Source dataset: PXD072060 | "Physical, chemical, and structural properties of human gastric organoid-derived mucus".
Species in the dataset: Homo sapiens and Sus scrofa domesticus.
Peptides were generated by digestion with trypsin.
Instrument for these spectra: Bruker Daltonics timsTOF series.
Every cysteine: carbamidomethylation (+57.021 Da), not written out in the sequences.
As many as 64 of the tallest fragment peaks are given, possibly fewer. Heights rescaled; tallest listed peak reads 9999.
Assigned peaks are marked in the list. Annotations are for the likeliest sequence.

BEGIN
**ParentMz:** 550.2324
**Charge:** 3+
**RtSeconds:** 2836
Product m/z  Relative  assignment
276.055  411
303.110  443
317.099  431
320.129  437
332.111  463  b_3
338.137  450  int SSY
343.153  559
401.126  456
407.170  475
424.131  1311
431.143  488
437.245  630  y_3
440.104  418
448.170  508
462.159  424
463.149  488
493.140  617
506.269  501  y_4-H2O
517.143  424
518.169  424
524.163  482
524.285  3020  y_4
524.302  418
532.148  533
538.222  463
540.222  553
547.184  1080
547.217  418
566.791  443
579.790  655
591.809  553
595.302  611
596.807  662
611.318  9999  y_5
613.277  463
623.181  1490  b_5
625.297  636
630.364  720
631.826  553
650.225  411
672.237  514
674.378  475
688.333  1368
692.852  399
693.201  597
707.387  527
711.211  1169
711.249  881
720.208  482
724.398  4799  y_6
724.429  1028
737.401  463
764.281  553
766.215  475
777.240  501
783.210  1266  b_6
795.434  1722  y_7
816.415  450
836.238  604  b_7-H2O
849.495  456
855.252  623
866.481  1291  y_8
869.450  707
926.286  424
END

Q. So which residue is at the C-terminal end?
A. Arginine [R].

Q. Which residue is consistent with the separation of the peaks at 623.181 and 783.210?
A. The gap comes to 160.029. The residue that fits is cysteine (C) with carbamidomethylation, residue mass 160.031.

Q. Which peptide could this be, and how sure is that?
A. SEDCMCAALSSYVR, probability 0.99

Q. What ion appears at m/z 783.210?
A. m/z 783.210 is assigned as b_6, that is, the first 6 residues (SEDCMC), charge 1+.

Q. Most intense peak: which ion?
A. What appears at m/z 611.318 is y_5, namely the last 5 residues (SSYVR), charge 1+.

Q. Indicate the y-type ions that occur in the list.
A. y3, y4, y5, y6, y7 and y8.

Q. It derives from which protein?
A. Mucin 5AC, oligomeric mucus/gel-forming (MUC5AC, A0A8W4FM62, Sus scrofa), residues 628 to 641 (shared; other genes: 10).